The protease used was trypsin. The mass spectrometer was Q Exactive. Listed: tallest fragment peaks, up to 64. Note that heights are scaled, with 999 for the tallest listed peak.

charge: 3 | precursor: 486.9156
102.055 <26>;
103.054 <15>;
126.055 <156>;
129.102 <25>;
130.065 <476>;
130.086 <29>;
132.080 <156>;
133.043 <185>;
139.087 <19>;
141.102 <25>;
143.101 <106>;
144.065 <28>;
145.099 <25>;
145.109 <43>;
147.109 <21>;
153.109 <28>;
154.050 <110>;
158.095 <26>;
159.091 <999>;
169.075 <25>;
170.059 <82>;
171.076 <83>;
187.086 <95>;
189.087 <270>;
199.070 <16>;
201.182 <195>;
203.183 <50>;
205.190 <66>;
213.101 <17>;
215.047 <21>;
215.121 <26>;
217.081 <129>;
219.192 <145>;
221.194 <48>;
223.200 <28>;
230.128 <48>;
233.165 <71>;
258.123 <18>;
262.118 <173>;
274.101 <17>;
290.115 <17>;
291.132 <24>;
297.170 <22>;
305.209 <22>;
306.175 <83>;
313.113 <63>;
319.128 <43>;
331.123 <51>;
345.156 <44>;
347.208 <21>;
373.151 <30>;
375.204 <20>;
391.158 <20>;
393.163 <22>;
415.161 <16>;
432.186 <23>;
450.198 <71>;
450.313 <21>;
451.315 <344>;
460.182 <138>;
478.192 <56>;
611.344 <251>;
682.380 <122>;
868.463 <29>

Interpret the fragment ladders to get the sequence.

Taking the precursor at m/z 486.9156 with its charge of 3+, we get a neutral mass of 1457.725 Da.

y series, C-terminal end first, starting from the mass of water plus a proton (19.018):
y1 451.315: +432.297 = K(+304.21)
y2 611.344: +160.029 = C(+57.02)
y3 682.380: +71.036 = A
y4 868.463: +186.083 = W
From the last y ion up to MH+: 590.27 = an unassigned stretch

We read the b series from the N-terminus, starting from a proton (1.007):
b2 217.081: +216.074 = a gap that may be D + T, or E + S (this step gives no order)
b3 274.101: +57.020 = G
b4 331.123: +57.022 = G
b5 478.192: +147.069 = F

b 478.192 plus y 868.463 differs from the neutral mass plus two protons by 113.08 = L/I

Reading, N- to C-terminus: (216.074 Da)GGFLWAC(+57.02)K(+304.21) (unresolved stretches are given as masses). Mass does not tell L from I, so L stands for either.

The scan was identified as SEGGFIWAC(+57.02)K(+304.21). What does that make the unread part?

- SE: calculated 216.075, observed 216.074
Its calculated mass is 1457.728 Da, and the precursor gives 1457.725.

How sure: firm
Interpreted peaks: 102.055 -> immonium E | 133.043 -> immonium C(cam) | 159.091 -> immonium W | 189.087 -> a2 | 199.070 -> b2-H2O | 217.081 -> b2 | 230.128 -> int. WA-CO | 258.123 -> int. WA | 262.118 -> int. GGF | 274.101 -> b3 | 305.209 -> whole tag | 306.175 -> y2²⁺ | 313.113 -> b4-H2O | 331.123 -> b4 | 391.158 -> int. EGGF | 450.198 -> a5 | 451.315 -> y1 | 460.182 -> b5-H2O | 478.192 -> b5 | 611.344 -> y2 | 682.380 -> y3 | 868.463 -> y4